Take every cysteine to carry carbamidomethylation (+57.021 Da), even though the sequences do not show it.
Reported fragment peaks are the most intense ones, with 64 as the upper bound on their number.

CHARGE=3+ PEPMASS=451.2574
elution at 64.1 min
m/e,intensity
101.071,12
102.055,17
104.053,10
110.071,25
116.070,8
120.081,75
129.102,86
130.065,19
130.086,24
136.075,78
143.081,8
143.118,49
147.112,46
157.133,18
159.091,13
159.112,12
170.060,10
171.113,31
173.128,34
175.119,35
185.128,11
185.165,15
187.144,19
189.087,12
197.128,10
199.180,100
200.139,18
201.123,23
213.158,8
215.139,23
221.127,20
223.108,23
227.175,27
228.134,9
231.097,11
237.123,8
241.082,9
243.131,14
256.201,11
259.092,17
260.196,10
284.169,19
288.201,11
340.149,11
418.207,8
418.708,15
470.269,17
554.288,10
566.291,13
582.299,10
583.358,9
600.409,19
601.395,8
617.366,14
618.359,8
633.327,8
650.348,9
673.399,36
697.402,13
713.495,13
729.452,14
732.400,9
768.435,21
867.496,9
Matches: {"LIEEVANLSVHK": "very strong"}
Mods: none
Calculated mass: 1350.7507 Da
Mass error: -0.3 ppm
Fragment matches:
199.180 → a2
129.102 → y1-H2O
147.112 → y1
227.175 → b2
110.071 → Imm-H
130.086 → y1-NH3
768.435 → y7
284.169 → y2
102.055 → Imm-E
470.269 → y4
697.402 → y6
554.288 → y10-H2O^2
583.358 → y5
867.496 → y8

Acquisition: Proteins were proteolysed with trypsin.